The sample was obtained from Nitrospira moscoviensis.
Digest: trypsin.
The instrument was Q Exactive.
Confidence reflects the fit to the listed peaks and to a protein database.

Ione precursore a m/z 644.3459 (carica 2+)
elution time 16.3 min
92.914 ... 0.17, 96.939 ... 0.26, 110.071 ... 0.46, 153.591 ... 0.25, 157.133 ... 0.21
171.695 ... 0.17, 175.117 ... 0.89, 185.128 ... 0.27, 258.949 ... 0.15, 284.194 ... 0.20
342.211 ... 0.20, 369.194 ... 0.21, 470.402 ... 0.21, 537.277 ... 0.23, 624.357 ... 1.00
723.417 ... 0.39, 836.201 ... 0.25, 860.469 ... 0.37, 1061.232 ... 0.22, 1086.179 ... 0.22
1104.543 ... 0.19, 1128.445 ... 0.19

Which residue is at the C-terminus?
Arginine, i.e. R.

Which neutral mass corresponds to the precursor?
Subtract 1.00728 from the m/z and multiply the result by 2: 1286.677 Da.

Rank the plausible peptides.
LANEHVAALGHR (99%)

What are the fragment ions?
624.357 → y6
175.117 → y1
110.071 → immonium H
723.417 → y7
860.469 → y8
185.128 → b2
157.133 → a2
369.194 → y3

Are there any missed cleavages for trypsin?
No.